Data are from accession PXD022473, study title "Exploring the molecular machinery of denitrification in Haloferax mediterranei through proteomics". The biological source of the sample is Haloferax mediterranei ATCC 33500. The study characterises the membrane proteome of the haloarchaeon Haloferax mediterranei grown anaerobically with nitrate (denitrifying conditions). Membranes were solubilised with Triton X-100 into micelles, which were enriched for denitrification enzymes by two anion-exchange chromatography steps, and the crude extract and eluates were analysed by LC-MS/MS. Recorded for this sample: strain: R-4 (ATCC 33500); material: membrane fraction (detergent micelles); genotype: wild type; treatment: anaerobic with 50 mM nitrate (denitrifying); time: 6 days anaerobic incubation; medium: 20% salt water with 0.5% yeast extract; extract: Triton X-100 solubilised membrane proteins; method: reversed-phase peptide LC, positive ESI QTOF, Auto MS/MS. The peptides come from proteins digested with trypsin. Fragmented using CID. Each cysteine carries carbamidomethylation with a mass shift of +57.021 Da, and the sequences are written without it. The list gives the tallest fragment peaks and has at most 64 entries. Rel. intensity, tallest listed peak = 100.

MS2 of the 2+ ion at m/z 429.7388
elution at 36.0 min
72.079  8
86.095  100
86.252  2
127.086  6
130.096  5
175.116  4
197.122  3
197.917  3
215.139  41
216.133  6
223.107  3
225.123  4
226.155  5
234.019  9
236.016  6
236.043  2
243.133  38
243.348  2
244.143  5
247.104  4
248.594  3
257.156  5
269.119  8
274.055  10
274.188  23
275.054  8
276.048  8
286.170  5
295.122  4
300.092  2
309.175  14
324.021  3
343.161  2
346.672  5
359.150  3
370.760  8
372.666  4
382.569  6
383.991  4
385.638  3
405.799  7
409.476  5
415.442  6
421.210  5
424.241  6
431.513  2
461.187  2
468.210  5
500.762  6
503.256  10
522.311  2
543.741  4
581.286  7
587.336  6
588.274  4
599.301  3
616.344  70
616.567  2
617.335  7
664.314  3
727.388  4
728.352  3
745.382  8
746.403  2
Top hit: LELNDVR (confidence 0.85)
Chemical formula: C36H63N11O13
Explained intensity: 56%
Backbone bonds with an ion: 5 of 6
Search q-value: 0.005
Taxon: Haloferax mediterranei
Peaks accounted for: [(72.079, "imm. V"), (86.095, "imm. L/I"), (175.116, "y1"), (215.139, "a2"), (225.123, "b2-18"), (243.133, "b2"), (257.156, "y2-17"), (274.188, "y2"), (343.161, "LND internal"), (503.256, "y4"), (616.344, "y5"), (728.352, "y6-17"), (745.382, "y6")]